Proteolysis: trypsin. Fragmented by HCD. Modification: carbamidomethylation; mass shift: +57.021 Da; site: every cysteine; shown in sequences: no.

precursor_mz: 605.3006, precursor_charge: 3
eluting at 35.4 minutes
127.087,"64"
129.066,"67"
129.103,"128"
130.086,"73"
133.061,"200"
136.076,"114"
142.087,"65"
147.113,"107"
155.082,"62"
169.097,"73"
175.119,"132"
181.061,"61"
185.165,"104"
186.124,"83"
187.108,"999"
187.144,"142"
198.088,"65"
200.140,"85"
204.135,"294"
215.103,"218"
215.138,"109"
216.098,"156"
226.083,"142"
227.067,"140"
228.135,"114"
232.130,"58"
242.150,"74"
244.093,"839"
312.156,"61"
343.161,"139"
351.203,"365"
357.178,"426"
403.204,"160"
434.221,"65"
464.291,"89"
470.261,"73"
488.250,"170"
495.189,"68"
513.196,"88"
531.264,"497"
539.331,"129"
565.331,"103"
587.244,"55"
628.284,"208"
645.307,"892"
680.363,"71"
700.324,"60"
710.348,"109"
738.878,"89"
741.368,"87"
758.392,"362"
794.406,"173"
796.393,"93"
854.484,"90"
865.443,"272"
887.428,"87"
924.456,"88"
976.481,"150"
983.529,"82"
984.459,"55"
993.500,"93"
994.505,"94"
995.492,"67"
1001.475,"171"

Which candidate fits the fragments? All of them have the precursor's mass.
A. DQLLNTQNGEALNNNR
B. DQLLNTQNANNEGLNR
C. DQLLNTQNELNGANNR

C; DQLLNTQNELNGANNR. Matched b and y ions by option: 8 for A, 6 for B and 10 for C.

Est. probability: 0.99
Fragment assignments:
129.066 → int GA
175.119 → y1
200.140 → int LN-CO
216.098 → a2
226.083 → b2-H2O
227.067 → b2-NH3
228.135 → int LN
242.150 → int QL
244.093 → b2
357.178 → b3
403.204 → y3
470.261 → b4
531.264 → y5
628.284 → y6-NH3
645.307 → y6
741.368 → y7-NH3
758.392 → y7
887.428 → y8
984.459 → y9-NH3
1001.475 → y9
Another precursor seems to contribute: DVQANDTLFGK, charge 2, m/z 604.30; its peaks: y1 147.113, y2 204.135, b2 215.103, b3 343.161, y3 351.203, y4 464.291, y5 565.331, y6 680.363, y7 794.406, y8 865.443, y9 993.500